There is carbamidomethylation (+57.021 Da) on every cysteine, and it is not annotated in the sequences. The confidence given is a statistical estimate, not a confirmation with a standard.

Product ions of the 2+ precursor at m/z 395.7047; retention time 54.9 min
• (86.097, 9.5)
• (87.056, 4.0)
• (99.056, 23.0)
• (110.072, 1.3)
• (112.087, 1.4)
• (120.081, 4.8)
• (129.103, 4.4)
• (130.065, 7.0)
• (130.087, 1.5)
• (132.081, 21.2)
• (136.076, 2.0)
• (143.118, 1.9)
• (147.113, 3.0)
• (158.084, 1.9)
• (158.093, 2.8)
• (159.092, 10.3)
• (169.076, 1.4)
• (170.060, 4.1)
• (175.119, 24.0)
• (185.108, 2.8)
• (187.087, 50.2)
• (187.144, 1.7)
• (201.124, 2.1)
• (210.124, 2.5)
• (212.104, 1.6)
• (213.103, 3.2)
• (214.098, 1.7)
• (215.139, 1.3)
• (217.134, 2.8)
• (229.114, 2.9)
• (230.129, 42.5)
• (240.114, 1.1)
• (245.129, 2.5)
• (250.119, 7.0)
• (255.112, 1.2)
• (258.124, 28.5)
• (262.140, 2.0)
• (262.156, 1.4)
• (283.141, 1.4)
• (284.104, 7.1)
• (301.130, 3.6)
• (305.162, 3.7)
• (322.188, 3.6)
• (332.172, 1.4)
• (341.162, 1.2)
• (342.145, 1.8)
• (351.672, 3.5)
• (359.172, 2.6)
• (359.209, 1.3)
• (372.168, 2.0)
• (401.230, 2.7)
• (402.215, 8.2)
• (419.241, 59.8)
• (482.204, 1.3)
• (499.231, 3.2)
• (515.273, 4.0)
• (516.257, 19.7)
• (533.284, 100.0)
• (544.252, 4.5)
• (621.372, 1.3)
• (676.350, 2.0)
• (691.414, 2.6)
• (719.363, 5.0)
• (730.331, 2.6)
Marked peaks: 175.119 (y1), 322.188 (y2), 419.241 (y3), 533.284 (y5), 258.124 (b2), 372.168 (b4), 158.093 (y1-NH3), 305.162 (y2-NH3), 401.230 (y3-H2O), 402.215 (y3-NH3), 516.257 (y5-NH3), 240.114 (b2-H2O), 230.129 (a2), 212.104 (internal GGP), 217.134 (internal PF-CO), 245.129 (internal PF), 283.141 (internal AGGP), 359.172 (internal GGPF), 112.087 (Imm-R-NH3), 120.081 (Imm-F), 159.092 (Imm-W)
Candidate: WAGGPFR (prob. 75%)
Measured neutral mass: 789.395 Da

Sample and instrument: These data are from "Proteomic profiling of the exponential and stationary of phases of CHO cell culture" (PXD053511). Source organism: Cricetulus griseus. Experimental condition: strain: CHO-K1GS (non-antibody producing); material: cell pellet; medium: CD FortiCHO with 4 mM L-glutamine; treatment: cycloheximide before harvest; dose: 100 µg/ml for 5 min; time: 96 h (exponential phase). The protease used was trypsin. The mass spectrometer used was Orbitrap Eclipse, with HCD as the fragmentation method.